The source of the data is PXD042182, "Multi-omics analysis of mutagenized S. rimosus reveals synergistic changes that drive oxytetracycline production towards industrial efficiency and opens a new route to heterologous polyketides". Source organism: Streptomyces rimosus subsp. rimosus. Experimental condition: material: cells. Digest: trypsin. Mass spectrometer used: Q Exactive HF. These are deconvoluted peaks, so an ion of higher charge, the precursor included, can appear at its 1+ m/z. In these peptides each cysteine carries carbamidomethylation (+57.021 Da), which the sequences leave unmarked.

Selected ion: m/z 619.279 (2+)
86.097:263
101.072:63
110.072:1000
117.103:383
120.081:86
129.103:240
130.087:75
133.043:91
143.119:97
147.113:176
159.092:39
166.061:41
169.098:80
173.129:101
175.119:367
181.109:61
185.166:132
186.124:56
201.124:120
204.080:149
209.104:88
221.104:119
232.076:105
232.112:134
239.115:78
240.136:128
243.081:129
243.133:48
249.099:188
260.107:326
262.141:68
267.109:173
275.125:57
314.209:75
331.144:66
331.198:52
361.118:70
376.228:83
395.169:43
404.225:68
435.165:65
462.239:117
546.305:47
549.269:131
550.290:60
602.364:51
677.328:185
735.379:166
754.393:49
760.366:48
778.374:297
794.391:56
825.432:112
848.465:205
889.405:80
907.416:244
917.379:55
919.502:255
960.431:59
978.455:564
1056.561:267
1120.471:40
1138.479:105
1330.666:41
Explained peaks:
147.113 y1 +K
462.239 y3 +WE
549.269 y4 +S
677.328 y6 +GA
778.374 y7 +T
907.416 y8 +E
978.455 y9 +A
1138.479 y10 +C
260.107 b2 +VC
331.144 b3 +A
129.103 y1-H2O
130.087 y1-NH3
760.366 y7-H2O
889.405 y8-H2O
1120.471 y10-H2O
232.112 a2
361.118 int. CAE
133.043 Imm-C(cam)
159.092 Imm-W
Best hit: VCAETGASWEK
Match confidence: secure
Modifications: only the fixed ones
Molecular formula: C52H80N14O19S
Calculated mass: 1236.5445 Da
Explained intensity: 34%
Taxon: Streptomyces rimosus
Observed mass: 1236.543 Da